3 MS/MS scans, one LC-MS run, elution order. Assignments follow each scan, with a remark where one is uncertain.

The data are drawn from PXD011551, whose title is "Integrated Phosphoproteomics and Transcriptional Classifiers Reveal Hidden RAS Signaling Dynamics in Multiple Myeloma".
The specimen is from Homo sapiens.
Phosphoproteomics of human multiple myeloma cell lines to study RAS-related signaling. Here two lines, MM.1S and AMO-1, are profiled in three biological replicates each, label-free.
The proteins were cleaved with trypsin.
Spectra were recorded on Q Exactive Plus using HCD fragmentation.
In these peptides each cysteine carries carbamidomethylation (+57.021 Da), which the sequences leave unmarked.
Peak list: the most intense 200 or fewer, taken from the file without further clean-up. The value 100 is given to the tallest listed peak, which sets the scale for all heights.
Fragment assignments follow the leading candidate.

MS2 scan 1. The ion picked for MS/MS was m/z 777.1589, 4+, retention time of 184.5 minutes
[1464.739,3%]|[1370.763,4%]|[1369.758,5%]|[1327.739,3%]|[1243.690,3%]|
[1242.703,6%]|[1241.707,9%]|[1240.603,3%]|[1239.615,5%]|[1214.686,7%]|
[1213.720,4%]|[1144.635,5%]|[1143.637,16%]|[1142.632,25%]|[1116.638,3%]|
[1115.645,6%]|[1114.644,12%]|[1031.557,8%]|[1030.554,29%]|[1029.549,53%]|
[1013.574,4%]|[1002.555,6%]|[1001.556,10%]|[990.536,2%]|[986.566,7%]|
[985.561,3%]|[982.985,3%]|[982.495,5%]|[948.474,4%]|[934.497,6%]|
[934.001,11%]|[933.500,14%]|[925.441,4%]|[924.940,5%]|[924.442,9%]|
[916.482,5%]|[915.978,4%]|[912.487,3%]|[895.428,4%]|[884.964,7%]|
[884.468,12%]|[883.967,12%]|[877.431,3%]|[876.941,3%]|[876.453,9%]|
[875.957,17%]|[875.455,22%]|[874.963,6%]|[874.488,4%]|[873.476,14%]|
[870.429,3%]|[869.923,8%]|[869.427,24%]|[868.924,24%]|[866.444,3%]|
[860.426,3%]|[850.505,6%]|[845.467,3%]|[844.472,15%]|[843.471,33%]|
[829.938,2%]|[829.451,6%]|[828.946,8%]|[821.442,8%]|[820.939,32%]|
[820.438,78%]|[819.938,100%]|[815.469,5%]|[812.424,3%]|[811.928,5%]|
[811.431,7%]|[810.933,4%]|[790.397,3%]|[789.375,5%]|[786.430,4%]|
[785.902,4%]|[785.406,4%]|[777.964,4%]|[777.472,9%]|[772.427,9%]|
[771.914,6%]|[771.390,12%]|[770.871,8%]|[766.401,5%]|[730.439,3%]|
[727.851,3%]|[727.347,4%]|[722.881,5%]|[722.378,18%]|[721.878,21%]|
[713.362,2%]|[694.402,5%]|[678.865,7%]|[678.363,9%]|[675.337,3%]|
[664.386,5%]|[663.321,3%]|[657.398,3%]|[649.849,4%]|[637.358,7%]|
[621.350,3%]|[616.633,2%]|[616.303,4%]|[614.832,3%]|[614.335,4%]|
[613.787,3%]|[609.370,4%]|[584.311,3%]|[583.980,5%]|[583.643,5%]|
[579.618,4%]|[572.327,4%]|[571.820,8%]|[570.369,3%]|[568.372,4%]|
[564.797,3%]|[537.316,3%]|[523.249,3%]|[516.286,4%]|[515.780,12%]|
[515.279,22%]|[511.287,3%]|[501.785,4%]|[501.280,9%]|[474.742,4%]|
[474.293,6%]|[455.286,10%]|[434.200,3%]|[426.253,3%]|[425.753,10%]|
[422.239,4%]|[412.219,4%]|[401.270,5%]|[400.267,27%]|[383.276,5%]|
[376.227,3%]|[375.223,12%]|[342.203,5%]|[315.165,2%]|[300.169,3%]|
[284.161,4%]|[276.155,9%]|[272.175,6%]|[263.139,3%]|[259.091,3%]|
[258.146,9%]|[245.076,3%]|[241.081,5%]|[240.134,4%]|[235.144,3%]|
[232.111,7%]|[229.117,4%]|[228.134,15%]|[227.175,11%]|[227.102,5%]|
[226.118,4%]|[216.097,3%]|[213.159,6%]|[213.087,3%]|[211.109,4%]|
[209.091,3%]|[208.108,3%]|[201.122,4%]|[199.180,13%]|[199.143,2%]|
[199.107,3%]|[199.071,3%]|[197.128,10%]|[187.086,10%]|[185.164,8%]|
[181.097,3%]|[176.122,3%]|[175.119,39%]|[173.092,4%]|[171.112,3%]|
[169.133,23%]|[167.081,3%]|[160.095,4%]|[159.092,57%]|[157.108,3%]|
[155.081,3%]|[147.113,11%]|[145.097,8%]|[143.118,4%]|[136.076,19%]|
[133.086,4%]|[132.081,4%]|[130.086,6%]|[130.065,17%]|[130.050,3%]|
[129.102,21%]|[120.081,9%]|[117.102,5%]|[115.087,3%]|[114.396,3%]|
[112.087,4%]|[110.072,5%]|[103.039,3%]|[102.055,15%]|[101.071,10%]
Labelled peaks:
175.12 → y1
400.27 → y3
948.47 → y8
474.74 → y8 2+
613.79 → y10 2+
663.32 → y11 2+
727.35 → y13 2+
770.87 → y14 2+
868.92 → y16 2+
579.62 → y16 3+
982.50 → y18 2+
227.18 → b2
383.28 → b3
609.37 → b5
772.43 → b6
843.47 → b7
422.24 → b7 2+
1029.55 → b8
515.28 → b8 2+
1142.63 → b9
571.82 → b9 2+
1241.71 → b10
621.35 → b10 2+
1369.76 → b11
157.11 → y1-H2O
694.40 → y7-H3PO4
850.51 → y8-H3PO4
425.75 → y8-H3PO4 2+
523.25 → y9-H2O 2+
564.80 → y10-H3PO4 2+
614.34 → y11-H3PO4 2+
649.85 → y12-H3PO4 2+
678.36 → y13-H3PO4 2+
721.88 → y14-H3PO4 2+
819.94 → y16-H3PO4 2+
883.97 → y17-H3PO4 2+
924.44 → y17-NH3 2+
933.50 → y18-H3PO4 2+
1240.60 → y22-NH3 2+
199.18 → a2
1001.56 → a8
1114.64 → a9
143.12 → int(AV-CO)
155.08 → int(PG)
169.13 → int(PV-CO)
171.11 → int(AV)
185.16 → int(IV-CO)
197.13 → int(PV)
199.11 → int(PE-CO)
209.09 → int(PE-H2O)
213.16 → int(IV)
216.10 → int(SGA)
226.12 → int(QP)
227.10 → int(PE)
228.13 → int(VQ)
235.14 → int(VY-CO)
263.14 → int(VY)
272.18 → int(WI-CO)
284.16 → int(PVS)
300.17 → int(WI)
315.17 → int(VSGA)
412.22 → int(QPVS)
511.29 → int(PVSGAV)
101.07 → imm(Q)
102.06 → imm(E)
112.09 → imm(R-NH3)
136.08 → imm(Y)
159.09 → imm(W)
160.10 → imm(W) M+1
176.12 → y1 M+1
401.27 → y3 M+1
426.25 → y8-H3PO4 2+ M+1
515.78 → b8 2+ M+1
516.29 → b8 2+ M+2
572.33 → b9 2+ M+1
614.83 → y11-H3PO4 2+ M+1
678.87 → y13-H3PO4 2+ M+1
722.38 → y14-H3PO4 2+ M+1
722.88 → y14-H3PO4 2+ M+2
727.85 → y13 2+ M+1
820.44 → y16-H3PO4 2+ M+1
820.94 → y16-H3PO4 2+ M+2
821.44 → y16-H3PO4 2+ M+3
844.47 → b7 M+1
869.43 → y16 2+ M+1
869.92 → y16 2+ M+2
870.43 → y16 2+ M+3
884.47 → y17-H3PO4 2+ M+1
884.96 → y17-H3PO4 2+ M+2
924.94 → y17-NH3 2+ M+1
925.44 → y17-NH3 2+ M+2
934.00 → y18-H3PO4 2+ M+1
934.50 → y18-H3PO4 2+ M+2
1002.56 → a8 M+1
1030.55 → b8 M+1
1031.56 → b8 M+2
1115.65 → a9 M+1
1143.64 → b9 M+1
1144.64 → b9 M+2
1242.70 → b10 M+1
1370.76 → b11 M+1
Proposed peptide: LIRPEYAWIVQPVSGAVYDRPGAS(ph)PKR, probability 99%

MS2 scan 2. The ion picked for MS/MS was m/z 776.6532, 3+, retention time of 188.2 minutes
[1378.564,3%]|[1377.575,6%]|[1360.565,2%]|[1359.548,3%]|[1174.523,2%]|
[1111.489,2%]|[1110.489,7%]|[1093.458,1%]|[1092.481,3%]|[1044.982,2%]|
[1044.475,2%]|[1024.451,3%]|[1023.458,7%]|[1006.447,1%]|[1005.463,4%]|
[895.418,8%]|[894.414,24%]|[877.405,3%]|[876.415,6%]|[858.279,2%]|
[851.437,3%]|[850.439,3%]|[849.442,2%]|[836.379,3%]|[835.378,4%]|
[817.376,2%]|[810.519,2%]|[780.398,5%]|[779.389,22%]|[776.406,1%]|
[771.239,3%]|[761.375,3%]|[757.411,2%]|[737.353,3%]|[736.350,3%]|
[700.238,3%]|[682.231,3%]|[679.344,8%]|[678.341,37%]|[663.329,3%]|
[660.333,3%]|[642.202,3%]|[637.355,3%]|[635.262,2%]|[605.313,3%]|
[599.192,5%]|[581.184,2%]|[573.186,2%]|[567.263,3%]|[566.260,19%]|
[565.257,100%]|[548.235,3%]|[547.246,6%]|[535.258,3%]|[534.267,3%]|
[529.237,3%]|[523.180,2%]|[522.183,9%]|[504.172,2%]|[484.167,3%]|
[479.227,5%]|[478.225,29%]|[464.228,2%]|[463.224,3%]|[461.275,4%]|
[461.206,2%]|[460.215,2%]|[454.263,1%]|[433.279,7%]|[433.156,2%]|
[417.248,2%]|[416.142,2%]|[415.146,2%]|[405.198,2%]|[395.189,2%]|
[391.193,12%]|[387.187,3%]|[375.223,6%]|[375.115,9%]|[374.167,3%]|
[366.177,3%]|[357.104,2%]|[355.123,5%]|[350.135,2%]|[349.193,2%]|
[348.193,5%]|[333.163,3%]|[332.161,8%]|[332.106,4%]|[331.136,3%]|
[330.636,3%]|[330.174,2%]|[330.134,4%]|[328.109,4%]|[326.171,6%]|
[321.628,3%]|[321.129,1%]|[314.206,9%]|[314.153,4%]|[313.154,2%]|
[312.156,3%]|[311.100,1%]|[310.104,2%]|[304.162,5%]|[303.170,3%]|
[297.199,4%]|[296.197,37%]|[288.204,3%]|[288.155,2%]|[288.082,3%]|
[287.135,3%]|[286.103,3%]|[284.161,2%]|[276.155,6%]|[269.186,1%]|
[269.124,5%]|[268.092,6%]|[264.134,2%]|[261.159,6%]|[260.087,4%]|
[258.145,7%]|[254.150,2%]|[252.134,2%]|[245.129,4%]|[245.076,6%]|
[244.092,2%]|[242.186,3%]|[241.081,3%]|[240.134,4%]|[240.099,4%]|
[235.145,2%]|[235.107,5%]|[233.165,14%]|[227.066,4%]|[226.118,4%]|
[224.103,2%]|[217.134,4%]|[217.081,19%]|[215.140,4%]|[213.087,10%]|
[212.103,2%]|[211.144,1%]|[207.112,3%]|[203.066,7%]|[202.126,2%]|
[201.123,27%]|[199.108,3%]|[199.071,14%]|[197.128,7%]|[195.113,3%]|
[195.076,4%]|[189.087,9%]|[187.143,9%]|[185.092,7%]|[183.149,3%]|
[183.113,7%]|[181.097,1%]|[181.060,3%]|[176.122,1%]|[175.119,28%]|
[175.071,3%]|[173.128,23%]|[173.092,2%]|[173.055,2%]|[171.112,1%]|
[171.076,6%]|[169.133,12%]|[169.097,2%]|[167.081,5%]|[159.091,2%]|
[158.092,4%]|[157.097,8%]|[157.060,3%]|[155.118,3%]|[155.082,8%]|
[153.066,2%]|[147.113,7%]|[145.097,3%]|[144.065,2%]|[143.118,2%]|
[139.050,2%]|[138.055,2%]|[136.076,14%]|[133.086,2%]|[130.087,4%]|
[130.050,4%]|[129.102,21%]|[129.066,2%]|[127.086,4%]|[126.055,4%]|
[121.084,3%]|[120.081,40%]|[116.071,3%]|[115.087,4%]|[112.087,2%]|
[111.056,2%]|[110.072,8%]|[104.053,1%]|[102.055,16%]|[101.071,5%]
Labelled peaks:
175.12 → y1
304.16 → y2
391.19 → y3
478.23 → y4
565.26 → y5
678.34 → y6
779.39 → y7
894.41 → y8
1023.46 → y9
1110.49 → y10
201.12 → b2
314.21 → b3
461.28 → b4
663.33 → b6
835.38 → b8
158.09 → y1-NH3
287.14 → y2-NH3
374.17 → y3-NH3
460.22 → y4-H2O
547.25 → y5-H2O
548.24 → y5-NH3
660.33 → y6-H2O
761.38 → y7-H2O
1092.48 → y10-H2O
1093.46 → y10-NH3
183.11 → b2-H2O
296.20 → b3-H2O
817.38 → b8-H2O
173.13 → a2
433.28 → a4
157.06 → int(SS-H2O)
173.06 → int(DG)
175.07 → int(SS)
187.14 → int(TL-CO)
189.09 → int(ES-CO)
197.13 → int(TL-H2O)
199.07 → int(ES-H2O)
203.07 → int(SD)
207.11 → int(FS-CO)
215.14 → int(TL)
217.08 → int(ES)
227.07 → int(ED-H2O)
233.17 → int(LF-CO)
235.11 → int(FS)
245.08 → int(ED)
260.09 → int(SDG)
261.16 → int(LF)
288.08 → int(DGD)
288.16 → int(LSS)
332.11 → int(SED)
348.19 → int(SLF)
350.14 → int(FSD)
375.12 → int(SDGD)
433.16 → int(SEDT)
102.06 → imm(E)
112.09 → imm(R-NH3)
120.08 → imm(F)
121.08 → imm(F) M+1
176.12 → y1 M+1
202.13 → b2 M+1
297.20 → b3-H2O M+1
349.19 → int(SLF) M+1
479.23 → y4 M+1
566.26 → y5 M+1
567.26 → y5 M+2
679.34 → y6 M+1
780.40 → y7 M+1
836.38 → b8 M+1
895.42 → y8 M+1
1111.49 → y10 M+1
Proposed peptide: LSLFSDGDSS(ph)ESEDTLSSSER, probability 50%; else LSLFSDGDS(ph)SESEDTLSSSER, probability 45%

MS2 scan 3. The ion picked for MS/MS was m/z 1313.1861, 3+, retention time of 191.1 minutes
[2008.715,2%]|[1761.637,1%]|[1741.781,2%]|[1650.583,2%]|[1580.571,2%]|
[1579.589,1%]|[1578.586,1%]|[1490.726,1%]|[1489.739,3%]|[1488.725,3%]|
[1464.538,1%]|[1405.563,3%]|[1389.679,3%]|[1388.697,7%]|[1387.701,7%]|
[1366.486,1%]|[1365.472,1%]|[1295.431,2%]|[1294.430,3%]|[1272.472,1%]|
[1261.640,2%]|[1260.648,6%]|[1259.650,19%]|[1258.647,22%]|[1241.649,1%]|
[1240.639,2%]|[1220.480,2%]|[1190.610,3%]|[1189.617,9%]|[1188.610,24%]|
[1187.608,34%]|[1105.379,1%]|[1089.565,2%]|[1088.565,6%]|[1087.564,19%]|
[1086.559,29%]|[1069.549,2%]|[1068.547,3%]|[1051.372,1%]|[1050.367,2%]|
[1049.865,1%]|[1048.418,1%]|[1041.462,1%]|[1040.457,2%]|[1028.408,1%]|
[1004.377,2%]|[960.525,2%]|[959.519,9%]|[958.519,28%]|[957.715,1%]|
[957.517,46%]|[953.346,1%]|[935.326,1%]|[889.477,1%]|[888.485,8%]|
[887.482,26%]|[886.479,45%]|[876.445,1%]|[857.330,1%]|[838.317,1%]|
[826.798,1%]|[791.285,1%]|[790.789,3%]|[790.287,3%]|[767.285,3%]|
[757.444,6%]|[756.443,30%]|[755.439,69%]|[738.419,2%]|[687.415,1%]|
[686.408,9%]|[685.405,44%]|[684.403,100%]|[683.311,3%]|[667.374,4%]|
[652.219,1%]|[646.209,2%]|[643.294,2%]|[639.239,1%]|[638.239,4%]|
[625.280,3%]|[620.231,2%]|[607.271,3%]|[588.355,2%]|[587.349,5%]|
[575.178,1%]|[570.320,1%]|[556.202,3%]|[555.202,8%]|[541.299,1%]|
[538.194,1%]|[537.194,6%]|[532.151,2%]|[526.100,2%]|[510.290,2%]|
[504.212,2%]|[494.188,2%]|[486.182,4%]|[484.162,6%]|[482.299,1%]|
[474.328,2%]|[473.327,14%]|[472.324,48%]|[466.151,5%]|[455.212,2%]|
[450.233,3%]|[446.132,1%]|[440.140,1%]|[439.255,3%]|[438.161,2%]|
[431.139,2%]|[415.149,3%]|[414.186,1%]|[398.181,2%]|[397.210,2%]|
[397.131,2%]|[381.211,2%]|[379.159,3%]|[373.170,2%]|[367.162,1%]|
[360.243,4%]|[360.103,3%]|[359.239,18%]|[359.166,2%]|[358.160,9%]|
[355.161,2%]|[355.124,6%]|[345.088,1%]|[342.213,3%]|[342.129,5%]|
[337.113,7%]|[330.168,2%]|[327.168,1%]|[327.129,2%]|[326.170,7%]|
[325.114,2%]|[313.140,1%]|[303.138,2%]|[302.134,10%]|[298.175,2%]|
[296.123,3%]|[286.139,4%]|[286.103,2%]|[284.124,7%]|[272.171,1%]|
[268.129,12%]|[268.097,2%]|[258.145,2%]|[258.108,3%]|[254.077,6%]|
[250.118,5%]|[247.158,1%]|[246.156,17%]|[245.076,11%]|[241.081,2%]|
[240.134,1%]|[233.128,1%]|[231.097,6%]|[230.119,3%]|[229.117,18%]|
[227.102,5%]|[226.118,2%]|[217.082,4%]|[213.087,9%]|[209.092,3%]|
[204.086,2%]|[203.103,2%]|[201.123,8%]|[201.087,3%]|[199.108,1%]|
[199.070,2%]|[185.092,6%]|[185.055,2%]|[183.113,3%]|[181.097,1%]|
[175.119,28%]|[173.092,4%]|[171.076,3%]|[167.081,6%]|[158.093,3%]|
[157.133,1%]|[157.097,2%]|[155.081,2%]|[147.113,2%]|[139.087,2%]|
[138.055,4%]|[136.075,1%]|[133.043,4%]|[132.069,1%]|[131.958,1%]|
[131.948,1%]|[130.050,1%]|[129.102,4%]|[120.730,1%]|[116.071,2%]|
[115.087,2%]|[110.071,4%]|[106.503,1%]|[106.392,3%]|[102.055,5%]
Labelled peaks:
175.12 → y1
246.16 → y2
359.24 → y3
472.32 → y4
587.35 → y5
684.40 → y6
755.44 → y7
886.48 → y8
957.52 → y9
1086.56 → y10
1187.61 → y11
1258.65 → y12
1488.73 → y14
229.12 → b2
358.16 → b3
455.21 → b4
643.29 → b6
1040.46 → b9
1405.56 → b12
1004.38 → b18 2+
158.09 → y1-NH3
342.21 → y3-NH3
570.32 → y5-NH3
667.37 → y6-NH3
738.42 → y7-NH3
1068.55 → y10-H2O
1240.64 → y12-H2O
625.28 → b6-H2O
1578.59 → b29-H3PO4 2+
201.12 → a2
330.17 → a3
155.08 → int(AT-H2O)
157.10 → int(PS-CO)
167.08 → int(PS-H2O)
173.09 → int(AT)
181.10 → int(TP-H2O)
185.09 → int(PS)
199.07 → int(DT-H2O)
199.11 → int(TP)
201.09 → int(EA)
203.10 → int(TE-CO)
209.09 → int(EP-H2O)
213.09 → int(PD)
217.08 → int(DT)
227.10 → int(EP)
231.10 → int(TE)
245.08 → int(DE)
268.13 → int(PST-H2O)
284.12 → int(APD)
286.14 → int(PST)
302.13 → int(TEA)
326.17 → int(PDI)
342.13 → int(DEP)
360.10 → int(DDE)
373.17 → int(ATEA)
397.21 → int(APDI)
398.18 → int(PYH)
431.14 → int(DEDA)
439.26 → int(PDIL)
510.29 → int(PDILA)
683.31 → int(PSTPYH)
102.06 → imm(E)
110.07 → imm(H)
133.04 → imm(C(cam))
136.08 → imm(Y)
230.12 → b2 M+1
247.16 → y2 M+1
303.14 → int(TEA) M+1
359.17 → b3 M+1
360.24 → y3 M+1
473.33 → y4 M+1
474.33 → y4 M+2
588.36 → y5 M+1
685.41 → y6 M+1
686.41 → y6 M+2
687.42 → y6 M+3
756.44 → y7 M+1
757.44 → y7 M+2
887.48 → y8 M+1
888.49 → y8 M+2
958.52 → y9 M+1
959.52 → y9 M+2
960.53 → y9 M+3
1041.46 → b9 M+1
1069.55 → y10-H2O M+1
1087.56 → y10 M+1
1088.57 → y10 M+2
1089.57 → y10 M+3
1188.61 → y11 M+1
1189.62 → y11 M+2
1241.65 → y12-H2O M+1
1259.65 → y12 M+1
1260.65 → y12 M+2
1489.74 → y14 M+1
Proposed peptide: IDEPSTPYHSM(ox)MGDDEDACS(ph)DTEATEAMAPDILAR, probability 45%; else IDEPSTPYHSMM(ox)GDDEDACS(ph)DTEATEAMAPDILAR, probability 45%